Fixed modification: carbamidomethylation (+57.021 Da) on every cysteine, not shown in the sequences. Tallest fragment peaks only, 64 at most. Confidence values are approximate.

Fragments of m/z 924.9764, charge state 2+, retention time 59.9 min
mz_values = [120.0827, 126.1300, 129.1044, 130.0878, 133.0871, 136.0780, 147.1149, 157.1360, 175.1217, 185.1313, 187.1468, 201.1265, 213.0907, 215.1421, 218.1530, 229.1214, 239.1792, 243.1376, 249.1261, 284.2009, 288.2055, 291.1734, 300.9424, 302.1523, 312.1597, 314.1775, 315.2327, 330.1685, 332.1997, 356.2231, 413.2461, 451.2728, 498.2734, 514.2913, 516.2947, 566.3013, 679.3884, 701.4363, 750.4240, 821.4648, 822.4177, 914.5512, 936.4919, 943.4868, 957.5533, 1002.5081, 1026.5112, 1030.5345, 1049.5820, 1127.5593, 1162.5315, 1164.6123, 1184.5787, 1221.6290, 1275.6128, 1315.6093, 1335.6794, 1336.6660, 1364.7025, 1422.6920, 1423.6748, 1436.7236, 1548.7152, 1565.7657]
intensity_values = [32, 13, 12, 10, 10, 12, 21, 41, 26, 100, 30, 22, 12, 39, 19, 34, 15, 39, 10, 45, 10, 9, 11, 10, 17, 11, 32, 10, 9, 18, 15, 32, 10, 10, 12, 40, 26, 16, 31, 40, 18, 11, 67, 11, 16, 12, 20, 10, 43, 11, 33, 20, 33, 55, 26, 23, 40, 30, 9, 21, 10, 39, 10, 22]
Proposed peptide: ALVETNGDIDAAIDYLR
Certainty: high, 90%
Close rivals: none in contention
Modified residues: none
Molecular formula: C80H129N21O29
Calculated monoisotopic mass: 1847.9265 Da
Backbone bonds with an ion: 15 of 16
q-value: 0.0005
From protein: Elongation factor Ts (tsf, A0A1D2K631)
Residues: 26-42
Residues whose order the peaks leave open: A1-L2
Annotated peaks:
ion	m/z
y1+ +R	175.12
y2+ +L	288.21
y3+ +Y	451.27
y4+ +D	566.30
y5+ +I	679.39
y6+ +A	750.42
y7+ +A	821.46
y8+ +D	936.49
y9+ +I	1049.58
y10+ +D	1164.61
y11+ +G	1221.63
y12+ +N	1335.68
y13+ +T	1436.72
y14+ +E	1565.77
b2+ +AL	185.13
b3+ +V	284.20
b4+ +E	413.25
b5+ +T	514.29
a2+	157.14
VE-CO internal	201.13
VE internal	229.12
VET-H2O internal	312.16
VET internal	330.17
imm. Y	136.08
Further peaks fit a co-eluting peptide: IELAFLCENVQELDR, 2+, precursor 924.98. Ions: b2+ 243.14, b3+ 356.22, y9+ 1162.53, y10+ 1275.61, y11+ 1422.69

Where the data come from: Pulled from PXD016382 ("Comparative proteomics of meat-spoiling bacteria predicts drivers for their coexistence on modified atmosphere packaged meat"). Recorded for this sample: material: bacterial cells; medium: meat simulation medium; time: exponential growth phase. The protein sample was treated with trypsin for digestion. Tandem mass spectra were obtained on Q Exactive HF-X by means of HCD fragmentation.